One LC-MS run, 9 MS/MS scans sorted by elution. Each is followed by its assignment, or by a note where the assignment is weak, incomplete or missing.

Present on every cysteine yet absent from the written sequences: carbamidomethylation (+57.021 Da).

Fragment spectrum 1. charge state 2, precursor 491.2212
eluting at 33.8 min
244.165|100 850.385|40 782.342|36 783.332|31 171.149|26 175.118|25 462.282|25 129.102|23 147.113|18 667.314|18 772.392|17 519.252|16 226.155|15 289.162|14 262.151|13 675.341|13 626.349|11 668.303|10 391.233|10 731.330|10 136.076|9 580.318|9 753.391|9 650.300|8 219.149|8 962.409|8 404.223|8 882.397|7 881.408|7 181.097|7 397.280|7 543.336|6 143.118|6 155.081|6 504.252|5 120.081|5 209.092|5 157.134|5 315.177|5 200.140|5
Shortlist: no reliable match

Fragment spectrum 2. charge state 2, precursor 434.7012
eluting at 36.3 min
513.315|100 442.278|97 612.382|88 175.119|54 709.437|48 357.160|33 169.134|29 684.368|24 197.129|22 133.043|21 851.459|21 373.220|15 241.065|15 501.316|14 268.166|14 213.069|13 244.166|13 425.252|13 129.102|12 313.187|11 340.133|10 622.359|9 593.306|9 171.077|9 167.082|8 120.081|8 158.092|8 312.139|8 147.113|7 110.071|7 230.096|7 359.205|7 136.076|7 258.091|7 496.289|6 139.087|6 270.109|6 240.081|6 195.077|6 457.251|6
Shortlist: no reliable match
A peptide near this m/z would explain some peaks: CPVAPVAR, charge 2, m/z 435.24; its peaks: 175.119 (y1) | 258.091 (b2) | 357.160 (b3) | 442.278 (y4) | 513.315 (y5) | 612.382 (y6) | 709.437 (y7)

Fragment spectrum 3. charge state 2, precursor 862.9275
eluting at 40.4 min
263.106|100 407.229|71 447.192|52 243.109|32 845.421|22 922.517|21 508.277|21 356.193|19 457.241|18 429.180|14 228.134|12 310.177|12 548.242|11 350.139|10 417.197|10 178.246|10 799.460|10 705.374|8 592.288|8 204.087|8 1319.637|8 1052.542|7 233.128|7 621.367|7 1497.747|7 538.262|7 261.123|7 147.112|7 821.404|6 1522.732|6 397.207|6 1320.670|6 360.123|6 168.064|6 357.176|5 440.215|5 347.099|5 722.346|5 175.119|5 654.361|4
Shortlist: no peptide assigned

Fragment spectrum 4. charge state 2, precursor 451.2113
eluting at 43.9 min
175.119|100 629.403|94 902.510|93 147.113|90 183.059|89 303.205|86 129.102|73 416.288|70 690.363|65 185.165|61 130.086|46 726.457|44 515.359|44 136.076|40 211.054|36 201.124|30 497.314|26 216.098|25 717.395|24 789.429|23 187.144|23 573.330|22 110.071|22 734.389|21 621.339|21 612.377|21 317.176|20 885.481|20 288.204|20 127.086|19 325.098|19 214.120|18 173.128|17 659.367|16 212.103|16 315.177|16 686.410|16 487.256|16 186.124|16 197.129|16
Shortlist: not identified

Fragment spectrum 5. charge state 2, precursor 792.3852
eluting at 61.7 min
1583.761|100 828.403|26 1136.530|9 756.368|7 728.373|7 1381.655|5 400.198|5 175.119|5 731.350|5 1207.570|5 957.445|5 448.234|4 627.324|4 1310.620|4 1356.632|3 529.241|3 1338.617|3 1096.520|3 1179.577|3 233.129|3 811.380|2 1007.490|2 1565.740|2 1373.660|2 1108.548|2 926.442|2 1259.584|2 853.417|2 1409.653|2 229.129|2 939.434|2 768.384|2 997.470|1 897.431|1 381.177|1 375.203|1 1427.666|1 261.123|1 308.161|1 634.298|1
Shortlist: no reliable match

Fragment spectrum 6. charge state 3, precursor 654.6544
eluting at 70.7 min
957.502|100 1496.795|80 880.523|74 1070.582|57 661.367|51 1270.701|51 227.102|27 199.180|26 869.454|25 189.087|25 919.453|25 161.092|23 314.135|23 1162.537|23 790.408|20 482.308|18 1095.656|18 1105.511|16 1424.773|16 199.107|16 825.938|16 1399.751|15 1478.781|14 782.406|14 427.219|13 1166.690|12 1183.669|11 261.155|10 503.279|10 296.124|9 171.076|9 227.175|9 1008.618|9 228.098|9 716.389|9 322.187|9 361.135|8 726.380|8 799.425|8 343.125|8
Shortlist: not identified

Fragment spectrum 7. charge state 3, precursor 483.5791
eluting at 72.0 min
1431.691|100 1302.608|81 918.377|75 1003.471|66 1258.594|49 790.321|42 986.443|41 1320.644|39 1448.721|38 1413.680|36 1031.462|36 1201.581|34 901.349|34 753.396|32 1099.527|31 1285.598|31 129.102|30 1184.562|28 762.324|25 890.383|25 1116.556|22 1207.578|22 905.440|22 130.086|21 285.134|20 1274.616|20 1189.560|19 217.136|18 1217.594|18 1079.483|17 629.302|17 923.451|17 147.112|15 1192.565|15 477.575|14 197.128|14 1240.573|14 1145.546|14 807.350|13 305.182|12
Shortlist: no reliable match

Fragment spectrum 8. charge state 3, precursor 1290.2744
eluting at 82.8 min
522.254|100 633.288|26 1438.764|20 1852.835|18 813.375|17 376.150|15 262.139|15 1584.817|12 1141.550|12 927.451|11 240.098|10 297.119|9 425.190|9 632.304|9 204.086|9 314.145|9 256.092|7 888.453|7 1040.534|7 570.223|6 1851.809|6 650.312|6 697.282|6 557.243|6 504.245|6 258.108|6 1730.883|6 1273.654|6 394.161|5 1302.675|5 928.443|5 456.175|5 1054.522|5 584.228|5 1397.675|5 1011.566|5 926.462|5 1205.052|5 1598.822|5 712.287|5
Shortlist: unknown

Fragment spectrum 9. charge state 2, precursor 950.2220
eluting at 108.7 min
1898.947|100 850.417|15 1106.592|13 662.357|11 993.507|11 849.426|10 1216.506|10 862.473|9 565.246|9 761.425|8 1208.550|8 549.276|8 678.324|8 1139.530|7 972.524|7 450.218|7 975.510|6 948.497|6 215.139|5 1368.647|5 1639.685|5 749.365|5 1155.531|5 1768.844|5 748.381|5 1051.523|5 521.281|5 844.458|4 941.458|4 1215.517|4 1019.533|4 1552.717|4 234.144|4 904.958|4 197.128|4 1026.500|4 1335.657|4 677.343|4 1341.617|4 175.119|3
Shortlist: no confident match

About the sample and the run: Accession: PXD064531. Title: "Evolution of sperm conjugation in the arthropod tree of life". The sample: organism: Cuerna striata; material: spermatostyles (pooled from several males); extract: SDS-PAGE gel slice, in-gel tryptic digest; fraction: gel slice 2. Enzymatic digestion was performed using trypsin. Source instrument: Orbitrap Fusion Lumos.